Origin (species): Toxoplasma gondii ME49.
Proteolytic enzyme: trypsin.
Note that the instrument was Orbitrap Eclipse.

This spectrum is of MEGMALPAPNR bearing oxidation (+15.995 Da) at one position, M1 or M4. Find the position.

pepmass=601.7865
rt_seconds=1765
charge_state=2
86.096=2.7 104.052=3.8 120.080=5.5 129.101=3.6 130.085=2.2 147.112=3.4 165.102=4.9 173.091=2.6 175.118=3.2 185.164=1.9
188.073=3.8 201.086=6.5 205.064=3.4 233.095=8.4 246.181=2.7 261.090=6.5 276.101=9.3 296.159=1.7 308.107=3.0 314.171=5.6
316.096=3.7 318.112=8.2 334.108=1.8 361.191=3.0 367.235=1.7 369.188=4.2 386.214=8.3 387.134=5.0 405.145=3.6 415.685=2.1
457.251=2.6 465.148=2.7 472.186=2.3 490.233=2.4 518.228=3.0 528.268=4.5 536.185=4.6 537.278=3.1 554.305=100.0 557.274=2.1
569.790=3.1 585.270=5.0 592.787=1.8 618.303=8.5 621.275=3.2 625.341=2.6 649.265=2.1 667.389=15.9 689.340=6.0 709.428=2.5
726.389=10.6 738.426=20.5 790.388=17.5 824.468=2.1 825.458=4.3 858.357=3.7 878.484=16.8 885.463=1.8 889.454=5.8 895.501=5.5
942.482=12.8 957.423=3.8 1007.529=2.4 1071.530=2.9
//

M4 fits b2 at 261.090, b3 at 318.112 and y9 at 942.482; the alternative, M1, fails to. Site assignment: M4 (MEGM[Oxidation]ALPAPNR).

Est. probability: 0.99
Fragment assignments: 554.305: y5 | 738.426: y7 | 878.484: y9-CH4SO | 667.389: y6 | 942.482: y9 | 276.101: GM[Oxidation]A internal | 233.095: a2 | 386.214: y3 | 318.112: b3 | 261.090: b2 | 585.270: b6-CH4SO | 536.185: b5 | 369.188: y3-NH3 | 104.052: imm. M | 316.096: EGM[Oxidation]-H2O internal | 405.145: EGM[Oxidation]A internal | 205.064: GM[Oxidation] internal | 175.118: y1 | 621.275: a6 | 569.790: parent-CH4SO^2 | 537.278: y5-NH3 | 1071.530: y10 | 86.096: imm. L/I | 465.148: b4 | 457.251: y4 | 1007.529: y10-CH4SO | 472.186: b5-CH4SO | 649.265: b6 | 592.787: parent-H2O^2 | 334.108: EGM[Oxidation] internal | 885.463: y8
Probable second peptide in the scan: FC[Carbamidomethyl]ADHNLVVK, charge 2, m/z 601.81; its peaks: 147.112: y1 | 246.181: y2 | 308.107: b2 | 824.468: y7 | 858.357: b7 | 895.501: y8 | 957.423: b8